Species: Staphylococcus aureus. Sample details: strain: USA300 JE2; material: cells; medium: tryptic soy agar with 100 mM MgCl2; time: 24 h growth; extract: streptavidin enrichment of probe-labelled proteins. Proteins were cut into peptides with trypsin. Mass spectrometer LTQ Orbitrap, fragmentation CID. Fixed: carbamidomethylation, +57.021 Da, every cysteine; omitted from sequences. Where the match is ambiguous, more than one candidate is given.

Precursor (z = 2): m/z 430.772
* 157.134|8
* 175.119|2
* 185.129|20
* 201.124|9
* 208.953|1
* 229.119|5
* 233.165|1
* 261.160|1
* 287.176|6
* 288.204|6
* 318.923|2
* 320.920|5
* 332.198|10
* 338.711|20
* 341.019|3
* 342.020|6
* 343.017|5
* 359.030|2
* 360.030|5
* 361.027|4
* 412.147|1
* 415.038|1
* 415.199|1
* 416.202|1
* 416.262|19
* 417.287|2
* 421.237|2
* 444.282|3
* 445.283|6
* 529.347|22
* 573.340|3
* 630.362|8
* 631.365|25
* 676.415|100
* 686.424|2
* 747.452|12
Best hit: IAFLQLR - confident
Elemental formula: C41H69N11O9; Monoisotopic mass: 859.5280 Da; Matched intensity: 71%; Cleavages seen: 6 of 6; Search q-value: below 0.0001; Protein: Asparagine--tRNA ligase (asnS, P67571); Position in protein: 31-37; Organism: Staphylococcus aureus
What each peak is:
* 157.134|8 a2
* 175.119|2 y1
* 185.129|20 b2
* 201.124|9 unknown
* 208.953|1 unknown
* 229.119|5 unknown
* 233.165|1 int FL-CO
* 261.160|1 int FL
* 287.176|6 unknown
* 288.204|6 y2
* 318.923|2 unknown
* 320.920|5 unknown
* 332.198|10 b3
* 338.711|20 y5++
* 341.019|3 unknown
* 342.020|6 unknown
* 343.017|5 unknown
* 359.030|2 unknown
* 360.030|5 unknown
* 361.027|4 unknown
* 412.147|1 unknown
* 415.038|1 unknown
* 415.199|1 unknown
* 416.202|1 unknown
* 416.262|19 y3
* 417.287|2 a4
* 421.237|2 unknown
* 444.282|3 unknown
* 445.283|6 b4
* 529.347|22 y4
* 573.340|3 b5
* 630.362|8 unknown
* 631.365|25 unknown
* 676.415|100 y5
* 686.424|2 b6
* 747.452|12 y6